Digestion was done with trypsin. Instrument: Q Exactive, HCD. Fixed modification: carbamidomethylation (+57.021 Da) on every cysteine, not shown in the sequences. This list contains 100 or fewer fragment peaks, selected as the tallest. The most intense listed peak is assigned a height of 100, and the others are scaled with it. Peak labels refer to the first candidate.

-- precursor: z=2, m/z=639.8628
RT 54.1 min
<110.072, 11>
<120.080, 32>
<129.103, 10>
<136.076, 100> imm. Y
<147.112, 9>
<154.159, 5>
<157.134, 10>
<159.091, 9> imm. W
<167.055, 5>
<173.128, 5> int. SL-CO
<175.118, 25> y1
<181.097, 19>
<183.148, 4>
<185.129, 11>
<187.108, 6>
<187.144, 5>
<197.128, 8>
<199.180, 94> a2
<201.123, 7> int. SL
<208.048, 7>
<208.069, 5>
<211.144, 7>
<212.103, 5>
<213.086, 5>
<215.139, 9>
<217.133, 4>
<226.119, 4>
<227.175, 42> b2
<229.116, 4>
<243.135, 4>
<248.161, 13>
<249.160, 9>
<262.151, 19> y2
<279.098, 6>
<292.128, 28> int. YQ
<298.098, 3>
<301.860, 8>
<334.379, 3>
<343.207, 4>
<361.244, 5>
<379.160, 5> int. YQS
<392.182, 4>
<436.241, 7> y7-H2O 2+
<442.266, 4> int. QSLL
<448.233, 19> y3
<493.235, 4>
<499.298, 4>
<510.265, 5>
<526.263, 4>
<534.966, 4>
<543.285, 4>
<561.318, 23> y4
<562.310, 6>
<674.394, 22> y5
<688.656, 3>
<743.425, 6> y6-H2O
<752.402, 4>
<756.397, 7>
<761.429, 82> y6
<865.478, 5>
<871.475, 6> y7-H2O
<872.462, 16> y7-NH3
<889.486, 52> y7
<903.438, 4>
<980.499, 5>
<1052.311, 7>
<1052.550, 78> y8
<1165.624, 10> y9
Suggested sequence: LLYQSLLWSR
Probability correct: 0.99
Modified residues: none; Chemical formula: C61H95N15O15; Cleavages seen: 9 of 9; Stretches of unproven order: none